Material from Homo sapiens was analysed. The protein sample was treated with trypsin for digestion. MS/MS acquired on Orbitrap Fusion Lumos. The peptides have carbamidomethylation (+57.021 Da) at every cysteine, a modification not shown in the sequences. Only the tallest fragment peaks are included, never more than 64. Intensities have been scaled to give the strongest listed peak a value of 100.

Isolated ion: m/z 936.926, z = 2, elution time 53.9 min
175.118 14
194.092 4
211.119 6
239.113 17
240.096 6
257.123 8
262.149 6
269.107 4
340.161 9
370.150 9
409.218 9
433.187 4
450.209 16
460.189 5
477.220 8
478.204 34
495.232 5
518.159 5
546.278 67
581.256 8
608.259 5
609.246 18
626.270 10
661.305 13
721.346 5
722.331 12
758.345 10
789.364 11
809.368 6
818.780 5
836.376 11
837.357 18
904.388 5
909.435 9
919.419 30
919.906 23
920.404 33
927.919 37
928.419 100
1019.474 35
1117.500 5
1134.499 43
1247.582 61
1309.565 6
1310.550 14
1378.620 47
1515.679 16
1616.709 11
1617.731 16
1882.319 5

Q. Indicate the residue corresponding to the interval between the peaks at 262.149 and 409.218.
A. Observed 147.069, residue mass 147.068, matched to phenylalanine (F).

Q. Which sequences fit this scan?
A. QQTHMLDVMQDHFSR, near certain, 99%

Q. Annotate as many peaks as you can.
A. 175.118 = y1, 239.113 = b2-H2O, 240.096 = b2-NH3, 257.123 = b2, 262.149 = y2, 269.107 = int. HM, 340.161 = b3-H2O, 409.218 = y3, 478.204 = b4-NH3, 495.232 = b4, 546.278 = y4, 608.259 = b5-H2O, 609.246 = b5-NH3, 626.270 = b5, 661.305 = y5, 721.346 = b6-H2O, 722.331 = b6-NH3, 758.345 = y12(2+), 789.364 = y6, 836.376 = b7-H2O, 837.357 = b7-NH3, 920.404 = y7, 927.919 = precursor-H2O(2+), 928.419 = precursor-NH3(2+), 1019.474 = y8, 1134.499 = y9, 1247.582 = y10, 1309.565 = b11-H2O, 1310.550 = b11-NH3, 1378.620 = y11, 1515.679 = y12

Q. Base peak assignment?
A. Peak at m/z 928.419, assigned precursor-NH3(2+): the whole peptide after loss of ammonia.

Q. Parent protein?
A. Clusterin (CLU, P10909), residues 168 to 182.